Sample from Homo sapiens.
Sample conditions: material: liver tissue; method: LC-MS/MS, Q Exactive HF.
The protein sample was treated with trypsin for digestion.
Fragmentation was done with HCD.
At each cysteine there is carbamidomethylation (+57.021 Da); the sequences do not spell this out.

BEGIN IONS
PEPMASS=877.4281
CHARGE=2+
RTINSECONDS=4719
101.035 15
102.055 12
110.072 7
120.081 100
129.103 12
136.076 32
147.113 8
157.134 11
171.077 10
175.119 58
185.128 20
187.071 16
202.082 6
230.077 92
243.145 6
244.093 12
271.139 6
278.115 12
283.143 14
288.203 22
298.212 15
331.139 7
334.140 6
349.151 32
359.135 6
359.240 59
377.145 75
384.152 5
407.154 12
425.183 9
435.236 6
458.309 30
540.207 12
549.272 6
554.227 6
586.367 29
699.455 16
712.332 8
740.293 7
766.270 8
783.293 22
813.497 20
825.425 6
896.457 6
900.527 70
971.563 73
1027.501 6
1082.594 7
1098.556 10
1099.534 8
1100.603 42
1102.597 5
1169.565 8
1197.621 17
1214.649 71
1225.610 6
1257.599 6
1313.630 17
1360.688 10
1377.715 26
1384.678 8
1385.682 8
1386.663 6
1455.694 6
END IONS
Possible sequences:
#1 (+43.01)-GEFYNEASNLQVAIR 0.99
Mass error: -0.8 ppm | Intensity explained: 81% | Measured neutral mass: 1752.842 Da | Residues the ladder does not order: none
Marked peaks: 175.119 [y1]; 288.203 [y2]; 359.240 [y3]; 458.309 [y4]; 586.367 [y5]; 699.455 [y6]; 813.497 [y7]; 900.527 [y8]; 971.563 [y9]; 1100.603 [y10]; 1214.649 [y11]; 1377.715 [y12]; 101.035 [b1]; 230.077 [b2]; 377.145 [b3]; 540.207 [b4]; 783.293 [b6]; 1082.594 [y10-H2O]; 1197.621 [y11-NH3]; 1360.688 [y12-NH3]; 359.135 [b3-H2O]; 766.270 [b6-NH3]; 202.082 [a2]; 349.151 [a3]; 157.134 [AI-CO internal]; 185.128 [AI internal]; 244.093 [NE internal]; 278.115 [YN internal]; 407.154 [YNE internal]; 425.183 [FYN internal]; 554.227 [EFYN internal]; 102.055 [imm E]; 120.081 [imm F]; 136.076 [imm Y]